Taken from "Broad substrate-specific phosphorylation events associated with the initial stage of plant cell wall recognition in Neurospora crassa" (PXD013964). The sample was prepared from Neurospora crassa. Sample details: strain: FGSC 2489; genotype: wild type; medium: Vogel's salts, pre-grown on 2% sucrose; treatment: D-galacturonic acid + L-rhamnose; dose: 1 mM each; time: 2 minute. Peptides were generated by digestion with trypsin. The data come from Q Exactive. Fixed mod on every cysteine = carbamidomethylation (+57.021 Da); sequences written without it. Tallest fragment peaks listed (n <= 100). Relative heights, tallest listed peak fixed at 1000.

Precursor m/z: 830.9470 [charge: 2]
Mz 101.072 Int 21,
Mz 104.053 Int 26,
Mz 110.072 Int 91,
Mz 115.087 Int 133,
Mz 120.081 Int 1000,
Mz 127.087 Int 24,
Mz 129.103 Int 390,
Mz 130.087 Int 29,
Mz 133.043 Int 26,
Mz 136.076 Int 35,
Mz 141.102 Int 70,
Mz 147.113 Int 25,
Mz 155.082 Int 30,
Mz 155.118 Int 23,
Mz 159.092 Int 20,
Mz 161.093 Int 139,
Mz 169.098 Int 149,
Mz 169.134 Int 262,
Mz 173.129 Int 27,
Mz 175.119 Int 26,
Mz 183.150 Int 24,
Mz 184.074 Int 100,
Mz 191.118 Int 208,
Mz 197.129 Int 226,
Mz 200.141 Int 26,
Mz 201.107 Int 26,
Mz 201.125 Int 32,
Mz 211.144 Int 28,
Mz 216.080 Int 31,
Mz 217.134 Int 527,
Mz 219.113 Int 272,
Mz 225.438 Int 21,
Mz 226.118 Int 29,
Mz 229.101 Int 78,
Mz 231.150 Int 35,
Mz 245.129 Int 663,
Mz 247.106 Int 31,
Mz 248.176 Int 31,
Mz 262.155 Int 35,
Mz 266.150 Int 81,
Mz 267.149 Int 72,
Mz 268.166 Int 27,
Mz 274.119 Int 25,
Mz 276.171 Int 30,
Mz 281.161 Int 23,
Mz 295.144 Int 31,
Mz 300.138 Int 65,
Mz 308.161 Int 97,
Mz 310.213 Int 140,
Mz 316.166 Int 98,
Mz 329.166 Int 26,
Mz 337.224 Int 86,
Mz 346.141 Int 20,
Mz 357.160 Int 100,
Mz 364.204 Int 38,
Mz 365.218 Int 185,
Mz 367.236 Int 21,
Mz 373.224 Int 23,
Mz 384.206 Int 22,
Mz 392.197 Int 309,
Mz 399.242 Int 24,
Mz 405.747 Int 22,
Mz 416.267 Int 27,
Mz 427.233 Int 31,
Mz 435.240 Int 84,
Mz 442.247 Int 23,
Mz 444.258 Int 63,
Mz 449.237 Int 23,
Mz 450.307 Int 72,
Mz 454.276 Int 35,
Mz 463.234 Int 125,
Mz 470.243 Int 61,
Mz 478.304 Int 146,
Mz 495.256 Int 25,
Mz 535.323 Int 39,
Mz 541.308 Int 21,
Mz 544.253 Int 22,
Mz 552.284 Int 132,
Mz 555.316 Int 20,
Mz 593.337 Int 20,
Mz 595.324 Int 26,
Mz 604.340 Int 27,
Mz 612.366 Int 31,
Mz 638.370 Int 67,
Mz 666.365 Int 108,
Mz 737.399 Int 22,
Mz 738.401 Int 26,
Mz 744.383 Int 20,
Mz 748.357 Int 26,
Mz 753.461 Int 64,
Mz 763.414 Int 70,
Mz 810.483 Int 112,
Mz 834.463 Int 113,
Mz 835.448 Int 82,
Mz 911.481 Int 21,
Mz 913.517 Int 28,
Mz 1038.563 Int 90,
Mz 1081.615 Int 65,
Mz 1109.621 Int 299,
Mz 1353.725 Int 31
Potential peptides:
#1 KFPAPVLGPMAPFFAA | 0.99
Precursor mass error: -3.2 ppm; Share of listed intensity explained: 41%; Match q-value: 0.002; Protein: Uncharacterized protein (NCU08093, Q7SGJ1); Residues: 11-26; Measured neutral mass: 1659.879 Da; Specificity: one end was not made by the enzyme
Labelled peaks:
m/z 104.053: Imm-M
m/z 120.081: Imm-F
m/z 161.093: y2
m/z 248.176: a2
m/z 266.150: internal PAP
m/z 268.166: internal APV
m/z 276.171: b2
m/z 300.138: internal PMA
m/z 308.161: y3
m/z 310.213: internal PVL
m/z 316.166: internal FPA
m/z 357.160: internal GPMA
m/z 365.218: internal PAPV
m/z 367.236: internal PVLG
m/z 373.224: b3
m/z 392.197: internal PFF
m/z 405.747: b8(2+)
m/z 416.267: a4
m/z 427.233: b4-NH3
m/z 444.258: b4
m/z 454.276: b9(2+)
m/z 463.234: internal APFF
m/z 478.304: internal PAPVL
m/z 535.323: internal PAPVLG
m/z 541.308: b5
m/z 552.284: y5
m/z 555.316: b11(2+)
m/z 595.324: b12-NH3(2+)
m/z 753.461: b7
m/z 810.483: b8
m/z 1038.563: b10
m/z 1109.621: b11
m/z 1353.725: b13